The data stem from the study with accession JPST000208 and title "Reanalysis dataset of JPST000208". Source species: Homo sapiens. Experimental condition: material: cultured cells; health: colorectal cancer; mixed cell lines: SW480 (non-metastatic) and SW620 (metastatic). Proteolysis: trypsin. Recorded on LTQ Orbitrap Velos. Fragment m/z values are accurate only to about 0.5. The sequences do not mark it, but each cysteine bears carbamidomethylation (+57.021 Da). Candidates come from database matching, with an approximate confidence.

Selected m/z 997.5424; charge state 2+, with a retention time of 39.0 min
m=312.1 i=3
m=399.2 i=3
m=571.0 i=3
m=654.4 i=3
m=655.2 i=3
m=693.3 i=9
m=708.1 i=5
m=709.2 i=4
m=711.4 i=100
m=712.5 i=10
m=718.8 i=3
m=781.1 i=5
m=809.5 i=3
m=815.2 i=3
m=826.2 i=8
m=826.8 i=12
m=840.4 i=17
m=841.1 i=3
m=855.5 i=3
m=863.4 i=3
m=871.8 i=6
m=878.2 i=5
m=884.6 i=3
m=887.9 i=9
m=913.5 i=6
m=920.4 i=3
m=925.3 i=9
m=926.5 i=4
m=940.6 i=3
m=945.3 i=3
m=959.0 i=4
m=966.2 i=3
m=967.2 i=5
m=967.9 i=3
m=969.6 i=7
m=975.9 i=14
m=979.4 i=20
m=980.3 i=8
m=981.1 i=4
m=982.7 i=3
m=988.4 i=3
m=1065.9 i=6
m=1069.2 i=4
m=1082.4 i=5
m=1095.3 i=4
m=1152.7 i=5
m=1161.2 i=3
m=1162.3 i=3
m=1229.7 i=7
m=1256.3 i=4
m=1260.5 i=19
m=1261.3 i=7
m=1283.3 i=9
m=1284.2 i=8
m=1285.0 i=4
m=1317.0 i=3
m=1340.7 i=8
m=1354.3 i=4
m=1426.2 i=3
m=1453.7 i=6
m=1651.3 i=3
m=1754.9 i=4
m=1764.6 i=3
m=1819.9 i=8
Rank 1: LLDAQLSTGGIVDPSKSHR
Assignment confidence: high, 99%
Modified residues: none | Formula: C85H144N26O29 | Calculated mass: 1993.0593 Da | Bond coverage: 9 of 18 | Protein match: Plectin (PLEC, Q15149) | Location: 3270-3288 | Order taken from the database: L1-D3, A4-Q5, S7-I11, P14-K16
What each peak is:
312.1 → y2
399.2 → y3
711.4 → y6
826.2 → y7
925.3 → y8
1340.7 → y13
1453.7 → y14
826.8 → y16^2
654.4 → b6
1283.3 → b13
1819.9 → b18
693.3 → y6-18
988.4 → prec-18^2
712.5 → y6+i
926.5 → y8+i
1284.2 → b13+i